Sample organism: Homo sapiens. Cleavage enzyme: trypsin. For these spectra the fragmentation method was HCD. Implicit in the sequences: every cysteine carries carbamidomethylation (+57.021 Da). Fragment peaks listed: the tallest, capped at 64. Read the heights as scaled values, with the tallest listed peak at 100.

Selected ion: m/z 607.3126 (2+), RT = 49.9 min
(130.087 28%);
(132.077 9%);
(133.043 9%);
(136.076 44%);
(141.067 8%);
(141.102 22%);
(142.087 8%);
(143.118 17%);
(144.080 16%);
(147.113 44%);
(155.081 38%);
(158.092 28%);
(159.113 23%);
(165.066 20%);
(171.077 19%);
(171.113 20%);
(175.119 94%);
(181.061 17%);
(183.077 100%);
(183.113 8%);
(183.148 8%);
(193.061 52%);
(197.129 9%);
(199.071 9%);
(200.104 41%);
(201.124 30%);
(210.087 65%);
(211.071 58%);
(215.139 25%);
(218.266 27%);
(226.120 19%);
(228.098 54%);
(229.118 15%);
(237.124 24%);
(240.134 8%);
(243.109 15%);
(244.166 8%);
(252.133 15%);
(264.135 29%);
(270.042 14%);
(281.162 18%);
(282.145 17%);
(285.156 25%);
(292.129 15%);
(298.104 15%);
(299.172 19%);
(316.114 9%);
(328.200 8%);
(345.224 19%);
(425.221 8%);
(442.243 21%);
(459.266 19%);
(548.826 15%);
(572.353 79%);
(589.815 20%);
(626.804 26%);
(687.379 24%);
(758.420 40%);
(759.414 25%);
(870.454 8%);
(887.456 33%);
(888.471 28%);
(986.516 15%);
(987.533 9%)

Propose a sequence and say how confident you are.
[Acetyl]-QGVEADINGLR
Conf.: 0.99

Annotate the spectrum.
158.092 is y(1)-NH3, 171.077 is b(1), 175.119 is y(1), 200.104 is a(2), 210.087 is b(2)-H2O, 211.071 is b(2)-NH3, 228.098 is b(2), 285.156 is internal-ING, 298.104 is internal-EAD-H2O, 299.172 is a(3), 316.114 is internal-EAD, 328.200 is y(3)-NH3, 345.224 is y(3), 442.243 is y(4)-NH3, 459.266 is y(4), 572.353 is y(5), 687.379 is y(6), 758.420 is y(7), 887.456 is y(8), 986.516 is y(9)

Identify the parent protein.
Keratin, type I cytoskeletal 15 (KRT15, P19012), residues 203 to 213 (shared; other genes: 1).

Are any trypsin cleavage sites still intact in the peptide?
Missed sites: 0.